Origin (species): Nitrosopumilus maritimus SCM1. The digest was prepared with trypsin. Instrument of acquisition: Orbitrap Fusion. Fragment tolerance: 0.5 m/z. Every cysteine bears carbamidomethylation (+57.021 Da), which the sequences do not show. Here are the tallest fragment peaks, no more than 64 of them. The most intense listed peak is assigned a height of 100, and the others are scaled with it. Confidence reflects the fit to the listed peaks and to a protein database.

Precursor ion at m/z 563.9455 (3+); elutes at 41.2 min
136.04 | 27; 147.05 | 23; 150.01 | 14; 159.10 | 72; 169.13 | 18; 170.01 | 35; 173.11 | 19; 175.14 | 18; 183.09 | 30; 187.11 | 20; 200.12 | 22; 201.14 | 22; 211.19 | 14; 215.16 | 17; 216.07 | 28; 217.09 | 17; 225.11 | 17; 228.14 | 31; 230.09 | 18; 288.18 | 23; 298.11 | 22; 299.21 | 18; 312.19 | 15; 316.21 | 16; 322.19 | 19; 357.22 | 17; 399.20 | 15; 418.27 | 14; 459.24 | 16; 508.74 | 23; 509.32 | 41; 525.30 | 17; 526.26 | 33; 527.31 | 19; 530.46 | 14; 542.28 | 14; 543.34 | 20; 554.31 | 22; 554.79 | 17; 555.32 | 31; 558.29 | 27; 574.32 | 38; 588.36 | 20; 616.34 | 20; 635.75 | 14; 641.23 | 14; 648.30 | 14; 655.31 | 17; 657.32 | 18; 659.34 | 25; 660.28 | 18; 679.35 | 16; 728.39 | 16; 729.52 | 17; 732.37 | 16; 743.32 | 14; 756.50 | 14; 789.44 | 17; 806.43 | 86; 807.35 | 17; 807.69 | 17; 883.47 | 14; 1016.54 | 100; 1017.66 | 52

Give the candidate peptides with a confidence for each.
{"WEQVMPIFAEHFR": "very strong"}

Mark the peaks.
159.10 is imm(W) | 175.14 is y1 | 288.18 is a2 | 298.11 is b2-H2O | 316.21 is b2 | 322.19 is y2 | 459.24 is y3 | 508.74 is y8(2+) | 525.30 is b4-H2O | 526.26 is b4-NH3 | 558.29 is parent-H2O(3+) | 574.32 is y9(2+) | 588.36 is y4 | 616.34 is b10(2+) | 657.32 is b5-NH3 | 659.34 is y5 | 789.44 is y6-NH3 | 806.43 is y6 | 807.35 is y6 M+1 | 1016.54 is y8 | 1017.66 is y8 M+1

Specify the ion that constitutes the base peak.
It is y8 at m/z 1016.54: the last 8 residues (PIFAEHFR), charge 1+.

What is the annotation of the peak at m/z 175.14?
The ion at m/z 175.14 is y1, corresponding to the last residue (R), charge 1+.